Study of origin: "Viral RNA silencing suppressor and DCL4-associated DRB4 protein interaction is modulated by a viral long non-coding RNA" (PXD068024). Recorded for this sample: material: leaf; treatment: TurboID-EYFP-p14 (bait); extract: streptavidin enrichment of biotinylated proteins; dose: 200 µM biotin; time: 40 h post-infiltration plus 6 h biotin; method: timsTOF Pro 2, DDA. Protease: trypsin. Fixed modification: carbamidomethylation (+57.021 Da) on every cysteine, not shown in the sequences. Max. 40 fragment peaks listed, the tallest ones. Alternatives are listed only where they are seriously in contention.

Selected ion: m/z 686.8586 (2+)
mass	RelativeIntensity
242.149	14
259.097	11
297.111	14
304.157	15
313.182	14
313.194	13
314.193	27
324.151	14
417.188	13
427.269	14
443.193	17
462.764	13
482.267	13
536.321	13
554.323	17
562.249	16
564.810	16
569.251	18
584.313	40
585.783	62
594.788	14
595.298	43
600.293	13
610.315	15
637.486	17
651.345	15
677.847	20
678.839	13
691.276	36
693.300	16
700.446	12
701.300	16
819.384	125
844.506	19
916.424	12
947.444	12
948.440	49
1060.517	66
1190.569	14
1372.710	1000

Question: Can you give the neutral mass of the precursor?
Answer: In daltons, 1371.703, from (m/z − 1.00728) × 2.

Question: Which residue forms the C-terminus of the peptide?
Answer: Arginine (R).

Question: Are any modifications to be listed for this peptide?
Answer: None.

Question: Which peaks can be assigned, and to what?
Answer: y6 at 819.384, y8 at 1060.517, y9-18(2+) at 585.783, y5 at 691.276, precursor-18(2+) at 677.847, b5 at 554.323, y4 at 562.249, y2 at 304.157, y10(2+) at 651.345, b3 at 313.182, y9(2+) at 594.788, b5-18 at 536.321, y7 at 947.444

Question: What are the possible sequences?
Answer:
1. ALQLQKEEEER (firm)

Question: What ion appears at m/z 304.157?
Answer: m/z 304.157 is identified as y2, representing the last 2 residues (ER), charge 1+.